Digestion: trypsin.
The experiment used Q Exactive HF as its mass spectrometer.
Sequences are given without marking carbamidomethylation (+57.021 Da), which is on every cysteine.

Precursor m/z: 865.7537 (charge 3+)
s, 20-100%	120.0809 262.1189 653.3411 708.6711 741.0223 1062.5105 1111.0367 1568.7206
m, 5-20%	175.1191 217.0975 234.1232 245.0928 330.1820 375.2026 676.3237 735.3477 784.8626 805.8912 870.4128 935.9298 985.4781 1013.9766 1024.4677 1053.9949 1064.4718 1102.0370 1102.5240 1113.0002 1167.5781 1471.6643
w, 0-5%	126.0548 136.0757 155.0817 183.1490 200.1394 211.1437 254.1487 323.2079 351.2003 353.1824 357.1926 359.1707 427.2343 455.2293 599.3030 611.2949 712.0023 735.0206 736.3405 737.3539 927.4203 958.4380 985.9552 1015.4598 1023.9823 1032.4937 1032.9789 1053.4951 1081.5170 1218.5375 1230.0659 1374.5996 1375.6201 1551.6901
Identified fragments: 175.1191 y1 +R, 653.3411 y5, 599.3030 y10++, 737.3539 y12++ +FE, 805.8912 y13++ +H, 870.4128 y14++ +E, 935.9298 y15++ +M, 1013.9766 y17++ +GV, 1062.5105 y18++ +P, 1111.0367 y19++ +P, 741.0223 y19+++, 1167.5781 y20++ +L, 262.1189 b2 +FN, 375.2026 b3 +L, 985.4781 b9, 927.4203 y15-NH3++, 1053.4951 y18-H2O++, 1053.9949 y18-NH3++, 1102.0370 y19-H2O++, 1102.5240 y19-NH3++, 245.0928 b2-NH3, 357.1926 b3-H2O, 455.2293 b4-NH3, 234.1232 a2, 155.0817 internal PG, 183.1490 internal LP-CO, 211.1437 internal LP, 254.1487 internal PGV, 351.2003 internal PPGV, 120.0809 F immonium
Possible sequences:
1. FNLPPGVMEHFETATRDPSFFR	99%
PTMs: none; Calculated monoisotopic mass: 2594.2376 Da; Precursor error: +0.6 ppm; Explained intensity: 76%; Cleavages seen: 11 of 21; Precursor neutral mass: 2594.239 Da; Order not fixed by the main ion series: F1-N2, G6-V7, F11-E12, T13-D17, P18-F21